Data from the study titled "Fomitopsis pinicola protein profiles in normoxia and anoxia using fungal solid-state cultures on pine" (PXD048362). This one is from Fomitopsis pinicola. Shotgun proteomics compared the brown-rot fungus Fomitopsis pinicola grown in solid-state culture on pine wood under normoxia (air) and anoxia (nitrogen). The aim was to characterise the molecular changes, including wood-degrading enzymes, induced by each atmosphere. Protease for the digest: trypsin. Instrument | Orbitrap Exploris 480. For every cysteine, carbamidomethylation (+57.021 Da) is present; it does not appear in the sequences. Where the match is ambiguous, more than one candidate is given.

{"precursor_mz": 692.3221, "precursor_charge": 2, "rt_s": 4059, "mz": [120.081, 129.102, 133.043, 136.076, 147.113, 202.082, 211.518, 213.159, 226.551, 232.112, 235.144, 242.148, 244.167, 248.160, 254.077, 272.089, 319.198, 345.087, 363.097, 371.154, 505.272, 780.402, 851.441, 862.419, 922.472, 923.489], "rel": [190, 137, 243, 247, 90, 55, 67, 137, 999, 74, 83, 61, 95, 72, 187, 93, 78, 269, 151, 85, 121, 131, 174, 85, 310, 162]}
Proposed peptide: DSCVAAFQWATK (prob. 99%)
Molecular formula: C61H90N16O19S
Monoisotopic mass: 1382.6289 Da
Cleavages seen: 8 of 11
Peaks accounted for: y1 at 147.113; y2 at 248.160; y3 at 319.198; y4 at 505.272; y6 at 780.402; y7 at 851.441; y8 at 922.472; b3 at 363.097; y1-H2O at 129.102; b3-H2O at 345.087; internal VAA at 242.148; F immonium at 120.081; C(cam) immonium at 133.043